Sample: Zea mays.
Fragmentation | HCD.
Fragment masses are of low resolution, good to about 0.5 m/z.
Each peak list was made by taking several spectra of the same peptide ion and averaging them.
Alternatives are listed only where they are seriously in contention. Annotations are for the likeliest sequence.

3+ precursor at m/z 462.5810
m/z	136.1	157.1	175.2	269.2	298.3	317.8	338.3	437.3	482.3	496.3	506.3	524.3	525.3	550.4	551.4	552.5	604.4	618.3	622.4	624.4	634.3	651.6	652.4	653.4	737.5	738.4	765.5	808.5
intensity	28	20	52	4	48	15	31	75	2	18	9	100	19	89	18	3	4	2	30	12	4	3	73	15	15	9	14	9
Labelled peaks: [(175.2, "y1"), (338.3, "y2"), (437.3, "y3"), (550.4, "y4"), (524.3, "b4"), (298.3, "b5++"), (652.4, "b6"), (765.5, "b7"), (157.1, "y1-H2O"), (604.4, "y5-NH3"), (506.3, "b4-H2O"), (634.3, "b6-H2O"), (317.8, "b6-H2O++"), (496.3, "a4"), (624.4, "a6"), (737.5, "a7"), (808.5, "a8"), (136.1, "imm(Y)"), (525.3, "b4 iso1"), (551.4, "y4 iso1"), (653.4, "b6 iso1")]
Suggested sequence: DRDHAGLALVYR
ID confidence: very strong
Molecular formula: C60H96N20O18
Monoisotopic mass: 1384.7211 Da
Matched intensity: 93%
Cleavages seen: 8 of 11
Order not shown by the fragments: D1-H4